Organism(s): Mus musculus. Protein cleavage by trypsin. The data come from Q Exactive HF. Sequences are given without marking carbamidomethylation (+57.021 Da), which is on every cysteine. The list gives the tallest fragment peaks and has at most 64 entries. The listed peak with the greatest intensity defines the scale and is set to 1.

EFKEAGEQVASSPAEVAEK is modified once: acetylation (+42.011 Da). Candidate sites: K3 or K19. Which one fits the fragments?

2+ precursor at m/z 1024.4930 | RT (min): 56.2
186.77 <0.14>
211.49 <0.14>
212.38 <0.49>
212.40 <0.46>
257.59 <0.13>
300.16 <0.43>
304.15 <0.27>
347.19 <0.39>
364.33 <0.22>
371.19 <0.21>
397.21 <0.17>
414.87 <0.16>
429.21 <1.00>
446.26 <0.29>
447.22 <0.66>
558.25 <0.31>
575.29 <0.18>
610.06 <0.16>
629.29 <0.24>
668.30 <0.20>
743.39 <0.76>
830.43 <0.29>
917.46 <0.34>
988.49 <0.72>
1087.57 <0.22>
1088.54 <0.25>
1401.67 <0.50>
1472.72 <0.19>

So it is K3: EFK[Acetyl]EAGEQVASSPAEVAEK. Agreement with b3 at 447.22, y7 at 743.39 and y10 at 988.49 is found for K3 but not for K19.

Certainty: 99%
Matched peaks:
| m/z | ion |
|---|---|
| 347.19 | y3 |
| 446.26 | y4 |
| 575.29 | y5 |
| 743.39 | y7 |
| 830.43 | y8 |
| 917.46 | y9 |
| 988.49 | y10 |
| 1087.57 | y11 |
| 1401.67 | y14 |
| 1472.72 | y15 |
| 447.22 | b3 |
| 429.21 | b3-H2O |
| 558.25 | b4-H2O |
| 629.29 | b5-H2O |
| 300.16 | internal K[Acetyl]E |
| 371.19 | internal K[Acetyl]EA |
| 397.21 | internal PAEV |